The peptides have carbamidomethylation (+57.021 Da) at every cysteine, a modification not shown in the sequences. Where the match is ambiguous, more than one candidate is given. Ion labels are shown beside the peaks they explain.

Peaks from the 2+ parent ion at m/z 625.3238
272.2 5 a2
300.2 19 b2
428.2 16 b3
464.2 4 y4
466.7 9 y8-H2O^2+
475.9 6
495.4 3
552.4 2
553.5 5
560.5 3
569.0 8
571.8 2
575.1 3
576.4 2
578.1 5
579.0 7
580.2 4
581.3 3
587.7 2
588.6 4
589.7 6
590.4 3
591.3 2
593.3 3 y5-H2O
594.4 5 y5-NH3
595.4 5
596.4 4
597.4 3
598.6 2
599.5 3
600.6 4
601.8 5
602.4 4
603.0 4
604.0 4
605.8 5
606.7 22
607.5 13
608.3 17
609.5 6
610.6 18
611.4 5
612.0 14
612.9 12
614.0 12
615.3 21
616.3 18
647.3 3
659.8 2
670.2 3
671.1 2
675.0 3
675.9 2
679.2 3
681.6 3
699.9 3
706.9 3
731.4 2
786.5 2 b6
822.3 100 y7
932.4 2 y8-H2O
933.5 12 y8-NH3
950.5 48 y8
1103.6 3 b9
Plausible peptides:
1. IWQPNFSMVK: high
Modified residues: none
Elemental formula: C59H88N14O14S
Mass error: +0.4 ppm
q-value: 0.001
Organism: Saccharomyces cerevisiae
Precursor neutral mass: 1248.633 Da

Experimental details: organism=Saccharomyces cerevisiae. Sample conditions: material: mother cells; treatment: alpha-factor synchronization; time: one cell cycle after G1 release; fraction: fraction 23. Protein cleavage by trypsin. The instrument in this experiment was LTQ Orbitrap. Fragment m/z values are accurate only to about 0.5.